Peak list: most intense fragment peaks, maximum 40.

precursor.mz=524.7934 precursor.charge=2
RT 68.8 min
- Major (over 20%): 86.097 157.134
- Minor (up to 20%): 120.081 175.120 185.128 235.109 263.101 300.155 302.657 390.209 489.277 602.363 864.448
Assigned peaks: 175.120 (y1 +R) | 390.209 (y3 +SQ) | 489.277 (y4 +V) | 602.363 (y5 +L) | 864.448 (y7 +DF) | 185.128 (b2 +LA) | 300.155 (b3 +D) | 157.134 (a2) | 235.109 (internal DF-CO) | 263.101 (internal DF) | 86.097 (Imm-L/I) | 120.081 (Imm-F)
First choice: LADFLVSQR [0.99]
Calculated monoisotopic mass: 1047.5713 Da
Intensity explained: 97%
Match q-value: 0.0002
Stretches of unproven order: L1-A2, S7-Q8

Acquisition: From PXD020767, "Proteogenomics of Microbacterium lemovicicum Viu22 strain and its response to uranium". The sample under study is from Microbacterium sp. LEw-1055. Experimental condition: strain: Viu22. Enzymatic digestion was performed using trypsin. Spectrometer: Q Exactive HF.